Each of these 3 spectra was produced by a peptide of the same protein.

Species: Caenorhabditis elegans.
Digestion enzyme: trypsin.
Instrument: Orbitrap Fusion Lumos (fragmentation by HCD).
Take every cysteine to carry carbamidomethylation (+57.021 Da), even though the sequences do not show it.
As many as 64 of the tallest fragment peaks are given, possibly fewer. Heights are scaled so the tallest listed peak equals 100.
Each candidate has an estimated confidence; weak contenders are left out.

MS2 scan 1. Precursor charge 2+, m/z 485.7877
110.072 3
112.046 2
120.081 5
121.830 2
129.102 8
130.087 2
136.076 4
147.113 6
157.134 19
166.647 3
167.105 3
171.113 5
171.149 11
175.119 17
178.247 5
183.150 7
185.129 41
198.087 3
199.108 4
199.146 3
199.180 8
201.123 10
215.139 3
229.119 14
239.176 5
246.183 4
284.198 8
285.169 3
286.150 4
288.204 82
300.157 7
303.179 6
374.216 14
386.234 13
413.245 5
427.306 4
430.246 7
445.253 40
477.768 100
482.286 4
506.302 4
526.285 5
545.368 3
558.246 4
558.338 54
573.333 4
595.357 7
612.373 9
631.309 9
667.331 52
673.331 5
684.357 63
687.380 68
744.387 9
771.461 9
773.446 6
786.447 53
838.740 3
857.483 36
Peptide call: IAVEIAAGAR
Confidence: 0.99
Peak assignments: {"175.119": "y1+", "303.179": "y3+", "374.216": "y4+", "445.253": "y5+", "558.338": "y6+", "687.380": "y7+", "786.447": "y8+", "857.483": "y9+", "185.129": "b2+", "284.198": "b3+", "413.245": "b4+", "285.169": "y3-H2O+", "286.150": "y3-NH3+", "157.134": "a2+", "171.113": "int(AV)", "201.123": "int(VE-CO)", "229.119": "int(VE)", "300.157": "int(AVE)"}

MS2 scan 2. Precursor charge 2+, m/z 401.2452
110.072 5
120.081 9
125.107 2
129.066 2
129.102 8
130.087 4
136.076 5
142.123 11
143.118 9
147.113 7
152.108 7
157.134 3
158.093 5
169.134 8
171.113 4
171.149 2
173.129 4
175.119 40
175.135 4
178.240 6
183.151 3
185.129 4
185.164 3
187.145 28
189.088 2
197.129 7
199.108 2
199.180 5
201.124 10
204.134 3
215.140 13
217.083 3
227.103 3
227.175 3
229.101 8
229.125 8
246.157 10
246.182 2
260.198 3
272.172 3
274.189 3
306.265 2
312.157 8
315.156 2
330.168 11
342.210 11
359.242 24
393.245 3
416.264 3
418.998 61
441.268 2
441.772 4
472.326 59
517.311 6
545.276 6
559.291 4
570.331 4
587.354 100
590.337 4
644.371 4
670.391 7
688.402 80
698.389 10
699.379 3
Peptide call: LTDLLAR
Confidence: 0.99
Peak assignments: {"175.119": "y1+", "246.157": "y2+", "359.242": "y3+", "472.326": "y4+", "587.354": "y5+", "688.402": "y6+", "215.140": "b2+", "330.168": "b3+", "158.093": "y1-NH3+", "570.331": "y5-NH3+", "670.391": "y6-H2O+", "197.129": "b2-H2O+", "312.157": "b3-H2O+", "187.145": "a2+", "157.134": "int(LA-CO)", "185.129": "int(LA)", "189.088": "int(TD-CO)", "199.180": "int(LL-CO)", "217.083": "int(TD)", "227.175": "int(LL)"}

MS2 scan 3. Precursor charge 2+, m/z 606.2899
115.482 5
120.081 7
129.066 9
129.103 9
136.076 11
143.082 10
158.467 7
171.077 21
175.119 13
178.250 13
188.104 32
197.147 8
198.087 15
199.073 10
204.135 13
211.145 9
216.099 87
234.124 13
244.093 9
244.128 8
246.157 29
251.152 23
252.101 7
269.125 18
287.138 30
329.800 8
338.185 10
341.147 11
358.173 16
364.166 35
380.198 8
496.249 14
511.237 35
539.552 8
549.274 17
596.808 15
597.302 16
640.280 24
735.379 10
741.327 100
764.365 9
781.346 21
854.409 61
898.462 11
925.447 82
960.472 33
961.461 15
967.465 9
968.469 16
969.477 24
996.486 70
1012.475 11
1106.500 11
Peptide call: NTAAITEFCGK
Confidence: 0.99
Peak assignments: {"204.135": "y2+", "364.166": "y3+", "511.237": "y4+", "640.280": "y5+", "741.327": "y6+", "854.409": "y7+", "925.447": "y8+", "996.486": "y9+", "549.274": "y10++", "216.099": "b2+", "287.138": "b3+", "358.173": "b4+", "129.103": "y1-H2O+", "198.087": "b2-H2O+", "199.073": "b2-NH3+", "269.125": "b3-H2O+", "341.147": "b4-NH3+", "188.104": "a2+", "143.082": "int(AA)", "244.128": "int(TAA)", "120.081": "immonium F"}

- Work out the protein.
  MIF-like protein mif-2 (mif-2, Q18785).

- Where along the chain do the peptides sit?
  LTDLLAR (23-29), IAVEIAAGAR (38-47), NTAAITEFCGK (76-86).

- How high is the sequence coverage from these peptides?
  28 of 120 residues (23%).